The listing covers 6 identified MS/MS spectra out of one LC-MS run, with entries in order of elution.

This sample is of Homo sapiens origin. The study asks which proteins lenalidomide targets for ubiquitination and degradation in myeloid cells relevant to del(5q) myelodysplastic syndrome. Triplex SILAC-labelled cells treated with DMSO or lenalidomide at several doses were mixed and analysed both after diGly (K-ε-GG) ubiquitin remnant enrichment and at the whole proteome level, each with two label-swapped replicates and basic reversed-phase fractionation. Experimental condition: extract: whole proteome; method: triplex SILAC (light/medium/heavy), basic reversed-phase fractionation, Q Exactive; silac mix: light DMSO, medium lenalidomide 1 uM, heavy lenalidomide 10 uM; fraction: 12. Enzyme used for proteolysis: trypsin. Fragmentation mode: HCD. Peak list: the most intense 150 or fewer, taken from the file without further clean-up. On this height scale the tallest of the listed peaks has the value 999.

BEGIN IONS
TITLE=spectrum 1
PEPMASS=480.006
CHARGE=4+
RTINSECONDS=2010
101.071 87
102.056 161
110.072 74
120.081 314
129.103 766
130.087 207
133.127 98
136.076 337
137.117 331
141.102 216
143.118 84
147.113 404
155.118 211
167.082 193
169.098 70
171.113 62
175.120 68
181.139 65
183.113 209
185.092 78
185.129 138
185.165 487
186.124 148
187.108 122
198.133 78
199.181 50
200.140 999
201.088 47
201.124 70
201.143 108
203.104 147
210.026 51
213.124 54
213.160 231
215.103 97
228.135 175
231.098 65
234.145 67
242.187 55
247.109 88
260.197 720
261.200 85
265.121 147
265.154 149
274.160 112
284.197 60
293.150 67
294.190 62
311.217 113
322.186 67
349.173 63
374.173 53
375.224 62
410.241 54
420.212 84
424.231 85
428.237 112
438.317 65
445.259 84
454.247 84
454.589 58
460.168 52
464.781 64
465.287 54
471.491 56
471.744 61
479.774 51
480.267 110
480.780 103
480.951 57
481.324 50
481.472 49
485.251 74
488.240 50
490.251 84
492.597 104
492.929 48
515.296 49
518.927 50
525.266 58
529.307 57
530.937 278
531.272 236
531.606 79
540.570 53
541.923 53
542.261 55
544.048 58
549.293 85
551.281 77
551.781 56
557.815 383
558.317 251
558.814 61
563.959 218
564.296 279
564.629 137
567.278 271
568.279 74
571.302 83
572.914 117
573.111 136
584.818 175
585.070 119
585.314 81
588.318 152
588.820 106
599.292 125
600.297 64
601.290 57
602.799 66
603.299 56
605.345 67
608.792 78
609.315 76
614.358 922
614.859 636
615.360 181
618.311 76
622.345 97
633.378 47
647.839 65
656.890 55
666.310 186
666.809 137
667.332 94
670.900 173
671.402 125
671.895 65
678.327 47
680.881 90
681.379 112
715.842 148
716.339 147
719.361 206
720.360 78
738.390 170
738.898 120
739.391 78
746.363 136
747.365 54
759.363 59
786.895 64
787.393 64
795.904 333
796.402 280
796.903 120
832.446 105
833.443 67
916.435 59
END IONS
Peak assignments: 147.113 (y1); 260.197 (y2); 375.224 (y3); 490.251 (y4); 618.311 (y5); 719.361 (y6); 832.446 (y7); 588.318 (y10++); 680.881 (y12++); 738.390 (y13++); 492.597 (y13+++); 795.904 (y14++); 530.937 (y14+++); 563.959 (y15+++); 228.135 (b2); 129.103 (y1-H2O); 130.087 (y1-NH3); 242.187 (y2-H2O); 601.290 (y5-NH3); 786.895 (y14-H2O++); 200.140 (a2); 460.168 (internal-TQDD); 101.071 (immonium Q); 201.143 (a2 13C); 261.200 (y2 13C); 492.929 (y13+++ 13C); 531.272 (y14+++ 13C); 531.606 (y14+++ 13C2); 564.296 (y15+++ 13C); 564.629 (y15+++ 13C2); 588.820 (y10++ 13C); 681.379 (y12++ 13C); 720.360 (y6 13C); 738.898 (y13++ 13C); 787.393 (y14-H2O++ 13C); 796.402 (y14++ 13C); 796.903 (y14++ 13C2); 833.443 (y7 13C)
ID: NIVDDGKSQKLTQDDIK
Estimated confidence: 0.99
Calculated monoisotopic mass: 1915.9851 Da
Backbone bonds with an ion: 12 of 16
Source protein: tRNA (adenine(58)-N(1))-methyltransferase non-catalytic subunit TRM6 (TRMT6, Q9UJA5)
Protein positions: 96-112
Residues the ladder does not order: N1-I2, G6-K7, S8-K10

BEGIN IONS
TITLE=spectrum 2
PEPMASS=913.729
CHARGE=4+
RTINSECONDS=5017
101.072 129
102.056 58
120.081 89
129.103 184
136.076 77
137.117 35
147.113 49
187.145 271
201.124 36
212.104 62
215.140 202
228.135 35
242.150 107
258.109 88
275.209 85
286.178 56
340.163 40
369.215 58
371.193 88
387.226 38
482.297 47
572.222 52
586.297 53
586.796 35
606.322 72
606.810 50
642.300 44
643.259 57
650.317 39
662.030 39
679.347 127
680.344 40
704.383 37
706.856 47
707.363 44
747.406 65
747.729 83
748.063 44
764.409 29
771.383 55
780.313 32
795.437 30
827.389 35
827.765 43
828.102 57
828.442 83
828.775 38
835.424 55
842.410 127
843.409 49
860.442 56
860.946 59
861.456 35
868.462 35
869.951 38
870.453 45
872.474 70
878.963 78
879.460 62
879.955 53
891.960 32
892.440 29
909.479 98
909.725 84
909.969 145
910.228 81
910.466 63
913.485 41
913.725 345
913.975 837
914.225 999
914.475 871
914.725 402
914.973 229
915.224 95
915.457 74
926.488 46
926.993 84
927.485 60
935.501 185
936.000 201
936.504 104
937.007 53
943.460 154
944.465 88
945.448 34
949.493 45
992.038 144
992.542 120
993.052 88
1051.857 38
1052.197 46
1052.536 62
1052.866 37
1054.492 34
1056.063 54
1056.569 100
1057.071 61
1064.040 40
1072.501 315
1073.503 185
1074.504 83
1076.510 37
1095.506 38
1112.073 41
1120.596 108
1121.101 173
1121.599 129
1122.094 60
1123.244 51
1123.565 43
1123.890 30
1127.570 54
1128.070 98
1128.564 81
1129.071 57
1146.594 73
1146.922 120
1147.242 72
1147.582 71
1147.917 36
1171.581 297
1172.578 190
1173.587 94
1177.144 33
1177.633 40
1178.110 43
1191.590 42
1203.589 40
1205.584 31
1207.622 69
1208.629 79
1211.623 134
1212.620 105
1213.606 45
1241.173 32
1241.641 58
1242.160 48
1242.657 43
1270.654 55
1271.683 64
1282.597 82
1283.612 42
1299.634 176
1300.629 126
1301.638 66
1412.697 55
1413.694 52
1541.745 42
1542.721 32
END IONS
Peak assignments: 147.113 (y1); 275.209 (y2); 679.347 (y6); 842.410 (y7); 943.460 (y8); 1072.501 (y9); 1299.634 (y11); 650.317 (y11++); 1412.697 (y12); 706.856 (y12++); 1541.745 (y13); 771.383 (y13++); 835.424 (y14++); 891.960 (y15++); 1127.570 (y20++); 1146.594 (y31+++); 215.140 (b2); 286.178 (b3); 387.226 (b4); 1056.569 (b10); 1171.581 (b11); 586.297 (b11++); 1270.654 (b12); 764.409 (b14++); 878.963 (b17++); 935.501 (b18++); 992.038 (b19++); 1056.063 (b20++); 704.383 (b20+++); 1120.596 (b21++); 747.406 (b21+++); 1177.144 (b22++); 1241.173 (b23++); 827.765 (b23+++); 129.103 (y1-H2O); 1054.492 (y9-H2O); 1282.597 (y11-NH3); 369.215 (b4-H2O); 482.297 (b5-H2O); 869.951 (b17-H2O++); 870.453 (b17-NH3++); 926.488 (b18-H2O++); 926.993 (b18-NH3++); 1112.073 (b21-NH3++); 187.145 (a2); 909.479 (p-NH3++++); 913.725 (p++++); 201.124 (internal-SI); 228.135 (internal-QV); 242.150 (internal-LQ); 258.109 (internal-EQ); 371.193 (internal-LQE); 101.072 (immonium Q); 102.056 (immonium E); 136.076 (immonium Y); 586.796 (b11++ 13C); 707.363 (y12++ 13C); 828.102 (b23+++ 13C); 828.442 (b23+++ 13C2); 828.775 (b23+++ 13C3); 843.409 (y7 13C); 879.460 (b17++ 13C); 879.955 (b17++ 13C2); 909.725 (p-NH3++++ 13C); 909.969 (p-NH3++++ 13C2); 910.228 (p-NH3++++ 13C3); 913.975 (p++++ 13C); 914.225 (p++++ 13C2); 914.475 (p++++ 13C3); 936.000 (b18++ 13C); 936.504 (b18++ 13C2); 937.007 (b18++ 13C3); 944.465 (y8 13C); 992.542 (b19++ 13C); 993.052 (b19++ 13C2); 1073.503 (y9 13C); 1074.504 (y9 13C2); 1121.101 (b21++ 13C); 1121.599 (b21++ 13C2); 1122.094 (b21++ 13C3); 1128.070 (y20++ 13C); 1128.564 (y20++ 13C2); 1129.071 (y20++ 13C3); 1146.922 (y31+++ 13C); 1172.578 (b11 13C); 1173.587 (b11 13C2); 1300.629 (y11 13C); 1301.638 (y11 13C2); 1413.694 (y12 13C)
ID: TLATIKEQNGDVKEAASILQELQVETYGSMEKK
Estimated confidence: 0.99
Calculated monoisotopic mass: 3650.8713 Da
Backbone bonds with an ion: 21 of 32
Source protein: 26S proteasome non-ATPase regulatory subunit 12 (PSMD12, O00232)
Protein positions: 148-180
Residues the ladder does not order: T1-L2, I5-G10, A15-S17, G28-E31

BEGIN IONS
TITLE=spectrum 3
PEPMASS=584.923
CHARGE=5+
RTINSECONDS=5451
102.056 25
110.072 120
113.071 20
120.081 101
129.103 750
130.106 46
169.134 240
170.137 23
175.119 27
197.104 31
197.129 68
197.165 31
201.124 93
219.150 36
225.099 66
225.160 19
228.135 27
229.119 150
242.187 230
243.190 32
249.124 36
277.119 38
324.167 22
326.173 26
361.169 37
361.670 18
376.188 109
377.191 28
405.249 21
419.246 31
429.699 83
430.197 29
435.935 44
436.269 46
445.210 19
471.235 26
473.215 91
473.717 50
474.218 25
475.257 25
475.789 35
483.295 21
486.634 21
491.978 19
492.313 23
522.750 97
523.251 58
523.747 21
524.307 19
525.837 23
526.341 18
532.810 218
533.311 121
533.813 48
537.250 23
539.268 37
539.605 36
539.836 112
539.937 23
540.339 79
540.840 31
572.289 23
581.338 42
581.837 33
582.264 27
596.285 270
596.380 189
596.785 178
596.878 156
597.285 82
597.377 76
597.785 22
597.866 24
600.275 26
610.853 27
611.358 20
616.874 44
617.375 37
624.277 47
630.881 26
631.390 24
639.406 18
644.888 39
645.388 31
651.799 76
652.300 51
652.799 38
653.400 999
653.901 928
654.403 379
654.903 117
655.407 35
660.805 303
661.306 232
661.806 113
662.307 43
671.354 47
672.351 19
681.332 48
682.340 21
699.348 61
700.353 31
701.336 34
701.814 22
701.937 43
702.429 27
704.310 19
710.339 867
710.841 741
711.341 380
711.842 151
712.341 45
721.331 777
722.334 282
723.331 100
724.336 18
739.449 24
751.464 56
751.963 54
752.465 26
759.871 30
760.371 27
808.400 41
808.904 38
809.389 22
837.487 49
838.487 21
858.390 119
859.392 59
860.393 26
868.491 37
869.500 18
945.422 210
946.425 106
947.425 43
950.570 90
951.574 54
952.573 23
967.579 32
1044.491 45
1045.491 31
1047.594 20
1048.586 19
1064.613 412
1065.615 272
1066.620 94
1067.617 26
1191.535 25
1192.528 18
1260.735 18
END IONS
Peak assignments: 175.119 (y1); 537.250 (y4); 624.277 (y5); 721.331 (y6); 361.169 (y6++); 858.390 (y7); 429.699 (y7++); 945.422 (y8); 473.215 (y8++); 1044.491 (y9); 522.750 (y9++); 596.285 (y10++); 660.805 (y11++); 710.339 (y12++); 759.871 (y13++); 808.400 (y14++); 539.268 (y14+++); 242.187 (b2); 483.295 (b8++); 539.836 (b9++); 596.380 (b10++); 653.400 (b11++); 435.935 (b11+++); 751.464 (b13++); 704.310 (y6-NH3); 651.799 (y11-H2O++); 701.336 (y12-H2O++); 225.160 (b2-NH3); 644.888 (b11-NH3++); 169.134 (internal-PV-CO); 197.104 (internal-SH-CO); 197.129 (internal-PV); 201.124 (internal-VE-CO); 225.099 (internal-SH); 228.135 (internal-LN); 229.119 (internal-VE); 249.124 (internal-EF-CO); 277.119 (internal-EF); 324.167 (internal-VSH); 326.173 (internal-PVE); 376.188 (internal-VEF); 471.235 (internal-FVSH); 475.257 (internal-VVEF); 102.056 (immonium E); 110.072 (immonium H); 120.081 (immonium F); 170.137 (internal-PV-CO 13C); 243.190 (b2 13C); 361.670 (y6++ 13C); 377.191 (internal-VEF 13C); 430.197 (y7++ 13C); 436.269 (b11+++ 13C); 473.717 (y8++ 13C); 474.218 (y8++ 13C2); 523.251 (y9++ 13C); 539.605 (y14+++ 13C); 539.937 (y14+++ 13C2); 540.339 (b9++ 13C); 540.840 (b9++ 13C2); 596.785 (y10++ 13C); 596.878 (b10++ 13C); 597.285 (y10++ 13C2); 597.377 (b10++ 13C2); 597.785 (y10++ 13C3); 645.388 (b11-NH3++ 13C); 652.300 (y11-H2O++ 13C); 652.799 (y11-H2O++ 13C2); 653.901 (b11++ 13C); 654.403 (b11++ 13C2); 654.903 (b11++ 13C3); 661.306 (y11++ 13C); 661.806 (y11++ 13C2); 662.307 (y11++ 13C3); 710.841 (y12++ 13C); 711.341 (y12++ 13C2); 711.842 (y12++ 13C3); 722.334 (y6 13C); 723.331 (y6 13C2); 724.336 (y6 13C3); 751.963 (b13++ 13C); 752.465 (b13++ 13C2); 760.371 (y13++ 13C); 808.904 (y14++ 13C); 859.392 (y7 13C); 860.393 (y7 13C2); 946.425 (y8 13C); 947.425 (y8 13C2); 1045.491 (y9 13C)
ID: LKPVELRELLNPVVEFVSHPSTTC(+57.02)R
Estimated confidence: 0.99
Calculated monoisotopic mass: 2919.5640 Da
Backbone bonds with an ion: 16 of 24
Source protein: DNA-dependent protein kinase catalytic subunit (PRKDC, P78527)
Protein positions: 2446-2470
Residues the ladder does not order: L1-K2, P3-E8, T22-C24

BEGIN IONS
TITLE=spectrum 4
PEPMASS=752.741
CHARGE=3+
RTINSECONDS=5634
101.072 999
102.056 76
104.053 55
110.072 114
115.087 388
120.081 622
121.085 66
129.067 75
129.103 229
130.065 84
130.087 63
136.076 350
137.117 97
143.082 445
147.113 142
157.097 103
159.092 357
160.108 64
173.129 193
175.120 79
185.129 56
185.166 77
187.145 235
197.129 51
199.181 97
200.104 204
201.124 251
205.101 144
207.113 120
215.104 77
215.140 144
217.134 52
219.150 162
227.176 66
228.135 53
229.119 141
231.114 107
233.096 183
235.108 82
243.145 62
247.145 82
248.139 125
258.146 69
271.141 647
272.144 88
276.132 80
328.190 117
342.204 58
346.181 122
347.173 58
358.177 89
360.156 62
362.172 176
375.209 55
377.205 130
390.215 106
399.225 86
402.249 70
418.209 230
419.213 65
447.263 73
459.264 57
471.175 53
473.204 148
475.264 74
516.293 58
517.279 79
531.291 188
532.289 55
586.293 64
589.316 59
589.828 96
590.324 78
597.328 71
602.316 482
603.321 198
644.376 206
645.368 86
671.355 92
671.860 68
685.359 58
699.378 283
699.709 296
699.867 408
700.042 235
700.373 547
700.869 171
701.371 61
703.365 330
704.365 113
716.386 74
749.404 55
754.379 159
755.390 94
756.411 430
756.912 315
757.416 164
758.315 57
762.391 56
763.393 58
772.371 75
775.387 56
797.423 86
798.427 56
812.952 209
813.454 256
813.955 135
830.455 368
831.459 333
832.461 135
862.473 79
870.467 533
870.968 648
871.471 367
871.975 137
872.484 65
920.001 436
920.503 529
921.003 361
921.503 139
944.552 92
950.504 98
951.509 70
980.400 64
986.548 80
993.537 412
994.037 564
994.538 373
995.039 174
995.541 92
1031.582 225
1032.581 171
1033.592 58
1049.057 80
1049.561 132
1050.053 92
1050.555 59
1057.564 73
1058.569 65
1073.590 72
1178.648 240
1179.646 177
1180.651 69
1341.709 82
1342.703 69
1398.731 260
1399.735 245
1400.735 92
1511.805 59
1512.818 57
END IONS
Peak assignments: 147.113 (y1); 377.205 (y3); 602.316 (y5); 703.365 (y6); 944.552 (y8); 1031.582 (y9); 516.293 (y9++); 1178.648 (y10); 589.828 (y10++); 1341.709 (y11); 671.355 (y11++); 1398.731 (y12); 699.867 (y12++); 1511.805 (y13); 756.411 (y13++); 812.952 (y14++); 870.467 (y15++); 920.001 (y16++); 993.537 (y17++); 1057.564 (y18++); 143.082 (b2); 271.141 (b3); 418.209 (b4); 517.279 (b5); 129.103 (y1-H2O); 130.087 (y1-NH3); 258.146 (y2-H2O); 685.359 (y6-H2O); 813.454 (y7-H2O); 1049.057 (y18-NH3++); 115.087 (a2); 243.145 (a3); 390.215 (a4); 173.129 (internal-SL-CO); 199.181 (internal-LL-CO); 200.104 (internal-AQ); 201.124 (internal-SL); 207.113 (internal-FS-CO); 215.104 (internal-VD); 219.150 (internal-FV-CO); 227.176 (internal-LL); 229.119 (internal-DL); 235.108 (internal-FS); 247.145 (internal-FV); 328.190 (internal-VDL); 342.204 (internal-DLL); 347.173 (internal-AQF); 362.172 (internal-FVD); 399.225 (internal-DLLG); 447.263 (internal-LLGY); 101.072 (immonium Q); 102.056 (immonium E); 120.081 (immonium F); 136.076 (immonium Y); 121.085 (immonium F 13C); 272.144 (b3 13C); 419.213 (b4 13C); 590.324 (y10++ 13C); 603.321 (y5 13C); 671.860 (y11++ 13C); 700.373 (y12++ 13C); 700.869 (y12++ 13C2); 701.371 (y12++ 13C3); 704.365 (y6 13C); 756.912 (y13++ 13C); 757.416 (y13++ 13C2); 870.968 (y15++ 13C); 871.471 (y15++ 13C2); 871.975 (y15++ 13C3); 920.503 (y16++ 13C); 921.003 (y16++ 13C2); 921.503 (y16++ 13C3); 994.037 (y17++ 13C); 994.538 (y17++ 13C2); 995.039 (y17++ 13C3); 1032.581 (y9 13C); 1033.592 (y9 13C2); 1049.561 (y18-NH3++ 13C); 1179.646 (y10 13C); 1180.651 (y10 13C2); 1342.703 (y11 13C); 1399.735 (y12 13C); 1400.735 (y12 13C2); 1512.818 (y13 13C)
ID: AAQFVDLLGYFSLKTPQTEK
Estimated confidence: 0.99
Calculated monoisotopic mass: 2255.1838 Da
Backbone bonds with an ion: 15 of 19
Source protein: E3 ubiquitin-protein ligase UBR4 (UBR4, Q5T4S7)
Protein positions: 3465-3484
Residues the ladder does not order: L13-K14, P16-Q17, T18-E19

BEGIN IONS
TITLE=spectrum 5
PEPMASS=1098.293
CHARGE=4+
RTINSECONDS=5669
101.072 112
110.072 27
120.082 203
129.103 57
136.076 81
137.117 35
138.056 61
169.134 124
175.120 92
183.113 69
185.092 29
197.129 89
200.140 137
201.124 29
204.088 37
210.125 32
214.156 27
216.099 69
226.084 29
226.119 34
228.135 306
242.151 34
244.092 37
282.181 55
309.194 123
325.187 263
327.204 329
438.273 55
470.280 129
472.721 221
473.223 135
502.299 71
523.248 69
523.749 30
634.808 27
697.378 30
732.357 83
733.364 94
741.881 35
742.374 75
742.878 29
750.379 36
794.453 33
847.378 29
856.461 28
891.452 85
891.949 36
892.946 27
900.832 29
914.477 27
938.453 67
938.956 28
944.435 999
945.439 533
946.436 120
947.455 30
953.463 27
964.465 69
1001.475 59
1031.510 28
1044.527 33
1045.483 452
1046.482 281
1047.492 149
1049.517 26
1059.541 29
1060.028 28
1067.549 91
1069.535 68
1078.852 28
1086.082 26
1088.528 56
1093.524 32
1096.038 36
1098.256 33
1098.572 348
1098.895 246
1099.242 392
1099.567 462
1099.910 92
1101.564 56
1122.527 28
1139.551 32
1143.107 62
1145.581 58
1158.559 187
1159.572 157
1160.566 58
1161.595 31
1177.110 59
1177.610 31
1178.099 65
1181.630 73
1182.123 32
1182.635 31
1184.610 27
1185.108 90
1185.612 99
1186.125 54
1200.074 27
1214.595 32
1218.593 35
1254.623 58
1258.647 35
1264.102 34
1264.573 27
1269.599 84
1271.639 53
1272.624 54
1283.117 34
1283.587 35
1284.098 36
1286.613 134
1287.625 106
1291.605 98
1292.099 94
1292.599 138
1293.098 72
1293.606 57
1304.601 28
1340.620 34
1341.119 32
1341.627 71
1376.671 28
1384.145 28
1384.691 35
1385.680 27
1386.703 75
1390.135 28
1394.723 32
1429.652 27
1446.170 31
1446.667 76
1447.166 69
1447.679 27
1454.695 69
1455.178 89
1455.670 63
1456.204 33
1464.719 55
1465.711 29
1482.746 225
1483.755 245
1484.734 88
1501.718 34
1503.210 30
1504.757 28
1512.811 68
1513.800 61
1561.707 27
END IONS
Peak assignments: 175.120 (y1); 502.299 (y4); 732.357 (y6); 847.378 (y7); 944.435 (y8); 472.721 (y8++); 1045.483 (y9); 523.248 (y9++); 1158.559 (y10); 1286.613 (y11); 1482.746 (y13); 741.881 (y13++); 1340.620 (y23++); 228.135 (b2); 327.204 (b3); 697.378 (b13++); 1101.564 (b20++); 1454.695 (b26++); 1503.210 (b27++); 1269.599 (y11-NH3); 634.808 (y11-H2O++); 1464.719 (y13-H2O); 733.364 (y13-NH3++); 210.125 (b2-H2O); 309.194 (b3-H2O); 1200.074 (b22-H2O++); 1446.170 (b26-NH3++); 101.072 (a1); 200.140 (a2); 169.134 (internal-VP-CO); 183.113 (internal-IS-H2O); 197.129 (internal-VP); 201.124 (internal-IS); 214.156 (internal-QL-CO); 216.099 (internal-SQ); 226.084 (internal-NE-H2O); 242.151 (internal-QL); 244.092 (internal-NE); 325.187 (internal-PNI); 438.273 (internal-PVQL); 470.280 (internal-PPFK); 120.082 (immonium F); 473.223 (y8++ 13C); 523.749 (y9++ 13C); 945.439 (y8 13C); 946.436 (y8 13C2); 1046.482 (y9 13C); 1047.492 (y9 13C2); 1159.572 (y10 13C); 1160.566 (y10 13C2); 1287.625 (y11 13C); 1341.119 (y23++ 13C); 1341.627 (y23++ 13C2); 1446.667 (b26-NH3++ 13C); 1447.166 (b26-NH3++ 13C2); 1447.679 (b26-NH3++ 13C3); 1465.711 (y13-H2O 13C); 1483.755 (y13 13C)
ID: QVVPPFKPNISGEFGLDNFDSQFTNEPVQLTPDDDDIVR
Estimated confidence: 0.90
Calculated monoisotopic mass: 4389.1077 Da
Backbone bonds with an ion: 15 of 38
Source protein: Protein kinase C iota type (PRKCI, P41743)
Protein positions: 534-572
Residues the ladder does not order: Q1-V2, P4-E13, F14-L16, D17-D20, S21-E26, D36-V38

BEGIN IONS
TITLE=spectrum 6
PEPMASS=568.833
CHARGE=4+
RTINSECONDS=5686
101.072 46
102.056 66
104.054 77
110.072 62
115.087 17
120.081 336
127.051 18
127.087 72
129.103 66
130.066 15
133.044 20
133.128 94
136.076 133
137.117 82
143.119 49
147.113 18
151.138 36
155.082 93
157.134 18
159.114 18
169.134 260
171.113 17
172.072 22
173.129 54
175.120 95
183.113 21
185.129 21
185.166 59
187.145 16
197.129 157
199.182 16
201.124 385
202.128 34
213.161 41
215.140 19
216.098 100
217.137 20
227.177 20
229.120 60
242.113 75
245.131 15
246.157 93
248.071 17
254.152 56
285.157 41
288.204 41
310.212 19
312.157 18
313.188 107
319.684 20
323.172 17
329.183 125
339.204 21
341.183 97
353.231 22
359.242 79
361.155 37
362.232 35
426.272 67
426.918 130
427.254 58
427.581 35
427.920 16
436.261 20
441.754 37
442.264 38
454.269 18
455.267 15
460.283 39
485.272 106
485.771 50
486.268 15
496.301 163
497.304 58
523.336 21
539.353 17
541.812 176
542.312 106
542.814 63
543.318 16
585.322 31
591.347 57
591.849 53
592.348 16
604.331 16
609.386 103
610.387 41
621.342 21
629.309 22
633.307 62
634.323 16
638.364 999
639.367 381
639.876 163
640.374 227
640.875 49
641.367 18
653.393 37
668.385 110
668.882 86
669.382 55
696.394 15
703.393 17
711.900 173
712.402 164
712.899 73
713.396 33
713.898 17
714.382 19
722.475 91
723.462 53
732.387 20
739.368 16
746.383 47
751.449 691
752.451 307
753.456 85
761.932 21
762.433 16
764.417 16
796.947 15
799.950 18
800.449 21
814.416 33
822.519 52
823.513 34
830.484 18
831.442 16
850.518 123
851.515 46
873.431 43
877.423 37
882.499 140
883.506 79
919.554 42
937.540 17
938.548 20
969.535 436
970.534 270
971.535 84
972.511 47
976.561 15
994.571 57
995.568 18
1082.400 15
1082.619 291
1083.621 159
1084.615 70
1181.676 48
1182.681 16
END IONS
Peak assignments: 175.120 (y1); 246.157 (y2); 359.242 (y3); 496.301 (y4); 609.386 (y5); 722.475 (y6); 882.499 (y7); 441.754 (y7++); 969.535 (y8); 485.272 (y8++); 1082.619 (y9); 541.812 (y9++); 591.347 (y10++); 426.918 (y11+++); 668.385 (y12++); 711.900 (y13++); 353.231 (b3); 523.336 (b5); 638.364 (b6); 319.684 (b6++); 751.449 (b7); 850.518 (b8); 994.571 (b10); 703.393 (y13-NH3++); 621.342 (b6-NH3); 976.561 (b10-H2O); 822.519 (a8); 127.087 (internal-GP-CO); 143.119 (internal-LG-CO); 155.082 (internal-GP); 157.134 (internal-IA-CO); 169.134 (internal-PV-CO); 171.113 (internal-LG); 173.129 (internal-LS-CO); 183.113 (internal-LS-H2O); 185.129 (internal-IA); 185.166 (internal-VL-CO); 197.129 (internal-PV); 199.182 (internal-LL-CO); 201.124 (internal-LS); 213.161 (internal-VL); 227.177 (internal-LL); 229.120 (internal-DI); 242.113 (internal-SGP); 248.071 (internal-SC(+57.02)); 254.152 (internal-GPV); 310.212 (internal-PVL); 341.183 (internal-VSGP); 361.155 (internal-LSC(+57.02)); 110.072 (immonium H); 133.044 (immonium C(cam)); 202.128 (internal-LS 13C); 427.254 (y11+++ 13C); 485.771 (y8++ 13C); 486.268 (y8++ 13C2); 497.304 (y4 13C); 542.312 (y9++ 13C); 542.814 (y9++ 13C2); 543.318 (y9++ 13C3); 591.849 (y10++ 13C); 592.348 (y10++ 13C2); 610.387 (y5 13C); 639.367 (b6 13C); 640.374 (b6 13C2); 668.882 (y12++ 13C); 669.382 (y12++ 13C2); 712.402 (y13++ 13C); 712.899 (y13++ 13C2); 713.396 (y13++ 13C3); 752.451 (b7 13C); 753.456 (b7 13C2); 851.515 (b8 13C); 883.506 (y7 13C); 970.534 (y8 13C); 971.535 (y8 13C2); 995.568 (b10 13C); 1083.621 (y9 13C); 1084.615 (y9 13C2)
ID: RPVLGDIVSGPVLSC(+57.02)LLHIAR
Estimated confidence: 0.99
Calculated monoisotopic mass: 2271.2885 Da
Backbone bonds with an ion: 17 of 20
Source protein: WD repeat-containing protein 81 (WDR81, Q562E7)
Protein positions: 1284-1304
Residues the ladder does not order: R1-V3, L4-G5